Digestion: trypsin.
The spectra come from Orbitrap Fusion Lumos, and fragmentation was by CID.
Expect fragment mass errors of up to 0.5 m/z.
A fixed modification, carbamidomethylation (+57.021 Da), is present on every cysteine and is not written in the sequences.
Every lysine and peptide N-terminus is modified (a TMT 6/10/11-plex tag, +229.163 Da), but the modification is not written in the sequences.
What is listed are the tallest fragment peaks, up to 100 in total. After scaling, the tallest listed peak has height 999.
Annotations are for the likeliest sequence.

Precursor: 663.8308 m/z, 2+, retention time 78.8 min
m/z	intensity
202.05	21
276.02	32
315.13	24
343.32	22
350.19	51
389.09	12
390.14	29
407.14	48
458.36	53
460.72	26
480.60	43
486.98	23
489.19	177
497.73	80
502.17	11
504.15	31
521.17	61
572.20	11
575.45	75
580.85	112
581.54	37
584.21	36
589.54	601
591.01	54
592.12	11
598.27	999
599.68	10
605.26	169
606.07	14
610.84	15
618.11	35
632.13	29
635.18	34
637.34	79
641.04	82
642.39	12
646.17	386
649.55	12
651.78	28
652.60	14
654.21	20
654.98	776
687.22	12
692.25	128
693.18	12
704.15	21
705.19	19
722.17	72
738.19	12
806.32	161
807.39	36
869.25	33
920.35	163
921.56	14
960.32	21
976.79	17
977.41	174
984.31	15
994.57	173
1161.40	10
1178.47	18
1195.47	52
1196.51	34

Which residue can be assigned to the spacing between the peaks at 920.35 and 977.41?
A gap of 57.06 fits glycine (G), residue mass 57.02.

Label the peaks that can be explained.
y2 350.19 | y3 407.14 | y4 521.17 | y5 635.18 | y6 722.17 | y7 869.25 | b1 343.32 | b3 605.26 | b4 692.25 | b5 806.32 | b6 920.35 | b7 977.41 | b8 1195.47 | y4-NH3 504.15 | y5-NH3 618.11 | y6-H2O 704.15 | b7-NH3 960.32 | a1 315.13 | precursor-H2O²⁺ 654.98 | b3 13C 606.07 | b4 13C 693.18 | b5 13C 807.39 | b8 13C 1196.51

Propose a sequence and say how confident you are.
LDFSNNGW(diox)L (0.90)